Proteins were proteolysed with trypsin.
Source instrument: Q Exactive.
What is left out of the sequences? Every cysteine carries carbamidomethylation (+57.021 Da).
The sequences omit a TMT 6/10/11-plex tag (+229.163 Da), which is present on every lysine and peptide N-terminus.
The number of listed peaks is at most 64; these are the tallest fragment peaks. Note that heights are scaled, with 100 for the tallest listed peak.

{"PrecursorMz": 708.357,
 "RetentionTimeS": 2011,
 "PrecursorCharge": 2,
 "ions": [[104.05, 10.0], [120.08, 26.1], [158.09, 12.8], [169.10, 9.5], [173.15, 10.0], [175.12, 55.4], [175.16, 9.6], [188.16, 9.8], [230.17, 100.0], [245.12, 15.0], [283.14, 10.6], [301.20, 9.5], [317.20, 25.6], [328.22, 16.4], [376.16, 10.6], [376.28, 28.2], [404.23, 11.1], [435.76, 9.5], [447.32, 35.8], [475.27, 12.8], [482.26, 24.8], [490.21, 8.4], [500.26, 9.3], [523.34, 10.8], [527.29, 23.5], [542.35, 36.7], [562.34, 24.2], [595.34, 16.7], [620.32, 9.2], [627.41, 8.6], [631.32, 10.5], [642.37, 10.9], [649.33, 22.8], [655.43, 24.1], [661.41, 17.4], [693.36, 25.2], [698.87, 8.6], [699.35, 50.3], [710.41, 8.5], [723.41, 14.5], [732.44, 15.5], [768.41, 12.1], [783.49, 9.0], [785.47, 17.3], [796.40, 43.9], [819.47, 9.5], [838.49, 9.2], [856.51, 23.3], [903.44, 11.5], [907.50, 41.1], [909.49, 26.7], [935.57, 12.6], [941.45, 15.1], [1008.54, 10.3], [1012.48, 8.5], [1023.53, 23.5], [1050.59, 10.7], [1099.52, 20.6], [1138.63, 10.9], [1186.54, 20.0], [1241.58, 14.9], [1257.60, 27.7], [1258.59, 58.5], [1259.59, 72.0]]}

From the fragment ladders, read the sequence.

Precursor: m/z 708.357; charge: 2+; neutral mass: 1414.699 Da.

y-ion ladder, read starting at the C-terminus, from H2O plus a proton (19.018):
y1 175.12: +156.10 = R
y 620.32: +445.20 = an unread stretch
y 941.45: +321.13 = an unread stretch
y 1012.48: +71.03 = A
y 1099.52: +87.04 = S
Taking the last y ion from MH+ leaves 316.19 = S with the terminal +229.16

Take a proton (1.007) as the start and read the b series from the N-terminus:
b1 317.20: +316.19 = S with the terminal +229.16
b2 404.23: +87.03 = S
b3 475.27: +71.04 = A
b5 649.33: +174.06 = tentatively S + S
b6 796.40: +147.07 = F
b7 909.49: +113.09 = L/I
b8 1023.53: +114.04 = N
Beyond the last b ion, up to the whole peptide (MH+, less water): 374.17 = an unread stretch

The complement of y 175.12 lies 218.06 from b 1023.53: a gap that fits A + M(+15.99), or M + S (order open)

These steps get as far as SSA[gap 174.06]FLN[gap 218.06]R, leaving the gaps open. Mass does not tell L from I, so L stands for either.

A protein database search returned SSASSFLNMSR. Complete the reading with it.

174.06 Da is SS, whose residues add up to 174.064.
218.06 Da is MS, whose residues add up to 218.073.
Total: 1414.708 Da calculated, 1414.699 Da from the precursor.

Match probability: 99%
What each peak is: 104.05 M immonium | 120.08 F immonium | 158.09 y1-NH3 | 175.12 y1 | 230.17 intact tag | 245.12 y2-NH3 | 317.20 b1 | 376.16 y3-NH3 | 404.23 b2 | 475.27 b3 | 490.21 y4-NH3 | 620.32 y5 | 631.32 b5-H2O | 649.33 b5 | 699.35 parent-H2O 2+ | 768.41 a6 | 796.40 b6 | 909.49 b7 | 941.45 y8 | 1012.48 y9 | 1023.53 b8 | 1099.52 y10 | 1241.58 b10